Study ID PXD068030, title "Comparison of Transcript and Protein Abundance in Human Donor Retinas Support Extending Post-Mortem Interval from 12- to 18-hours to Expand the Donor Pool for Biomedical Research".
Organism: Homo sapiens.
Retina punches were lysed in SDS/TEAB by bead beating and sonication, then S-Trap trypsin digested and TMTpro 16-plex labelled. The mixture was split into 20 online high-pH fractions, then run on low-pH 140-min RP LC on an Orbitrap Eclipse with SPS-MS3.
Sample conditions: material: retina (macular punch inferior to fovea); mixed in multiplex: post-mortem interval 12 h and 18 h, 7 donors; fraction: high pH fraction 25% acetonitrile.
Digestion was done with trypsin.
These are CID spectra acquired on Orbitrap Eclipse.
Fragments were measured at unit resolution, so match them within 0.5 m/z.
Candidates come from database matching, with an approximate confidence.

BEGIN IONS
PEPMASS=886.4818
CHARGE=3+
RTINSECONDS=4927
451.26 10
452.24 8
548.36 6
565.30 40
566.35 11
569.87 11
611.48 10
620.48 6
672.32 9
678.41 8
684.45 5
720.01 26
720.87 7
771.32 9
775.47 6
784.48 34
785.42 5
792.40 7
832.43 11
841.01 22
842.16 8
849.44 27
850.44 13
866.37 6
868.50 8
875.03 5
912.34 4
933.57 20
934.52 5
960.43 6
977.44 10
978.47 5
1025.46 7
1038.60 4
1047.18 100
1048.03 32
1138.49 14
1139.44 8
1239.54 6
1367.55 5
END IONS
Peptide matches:
* [TMTpro]-DAYEELLTQAEIQGNINK[TMTpro]: firm, 99%
Modified residues: a TMTpro tag on the N-terminus and a TMTpro tag on K18
Intensity explained: 76%
Protein: Ras GTPase-activating-like protein IQGAP2 (IQGAP2, Q13576)
Location: 283-300
Species: Homo sapiens
Order not shown by the fragments: D1-E5
Annotated peaks: {"y1": 451.26, "y2-NH3": 548.36, "y2": 565.30, "y2 M+1": 566.35, "b7^2+": 569.87, "y3": 678.41, "b9^2+": 684.45, "b10^2+": 720.01, "b11^2+": 784.48, "y4": 792.40, "y5-NH3": 832.43, "b12^2+": 841.01, "y5": 849.44, "y5 M+1": 850.44, "b5": 912.34, "b14^2+": 933.57, "y6-NH3": 960.43, "y6": 977.44, "y6 M+1": 978.47, "b6": 1025.46, "b16^2+": 1047.18, "b7": 1138.49, "b7 M+1": 1139.44, "b8": 1239.54, "b9": 1367.55}